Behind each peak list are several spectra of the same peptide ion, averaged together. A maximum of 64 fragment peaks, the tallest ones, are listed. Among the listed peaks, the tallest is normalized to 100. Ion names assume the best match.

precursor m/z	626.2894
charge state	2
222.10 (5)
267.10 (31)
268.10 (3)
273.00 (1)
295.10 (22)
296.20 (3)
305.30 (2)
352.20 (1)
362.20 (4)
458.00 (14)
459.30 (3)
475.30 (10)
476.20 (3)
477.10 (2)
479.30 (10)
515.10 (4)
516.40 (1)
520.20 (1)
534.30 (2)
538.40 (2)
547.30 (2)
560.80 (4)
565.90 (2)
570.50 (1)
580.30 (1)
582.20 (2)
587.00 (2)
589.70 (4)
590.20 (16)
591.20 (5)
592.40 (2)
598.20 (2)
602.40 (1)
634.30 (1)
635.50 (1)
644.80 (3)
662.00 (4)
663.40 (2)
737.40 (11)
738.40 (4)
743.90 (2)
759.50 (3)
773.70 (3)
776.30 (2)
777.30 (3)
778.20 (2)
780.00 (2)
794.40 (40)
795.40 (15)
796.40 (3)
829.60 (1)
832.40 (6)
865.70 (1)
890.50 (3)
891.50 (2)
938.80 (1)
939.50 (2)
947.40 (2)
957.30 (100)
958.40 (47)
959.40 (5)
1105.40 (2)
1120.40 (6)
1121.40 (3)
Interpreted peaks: y4 (362.20), y5 (475.30), y6 (590.20), y7 (737.40), y8 (794.40), y9 (957.30), y9++ (479.30), y10 (1120.40), y10++ (560.80), b2 (295.10), b3 (458.00), b4 (515.10), b7 (890.50), b8 (947.40), y9-H2O (939.50), a2 (267.10), y5 M+1 (476.20), y6 M+1 (591.20), y7 M+1 (738.40), y8 M+1 (795.40), b7 M+1 (891.50), y9 M+1 (958.40), y10 M+1 (1121.40)
Peptide matches: {"MYYGFDIGGTK": 0.99}
Modifications: none
Elemental formula: C58H82N12O17S
Calculated monoisotopic mass: 1250.5642 Da
Matched intensity: 80%
Species: Escherichia coli
Order not fixed by the main ion series: G9-K11

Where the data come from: In terms of species, the sample is from Escherichia coli. Method used for fragmentation: CID. Fragment m/z values are accurate only to about 0.5.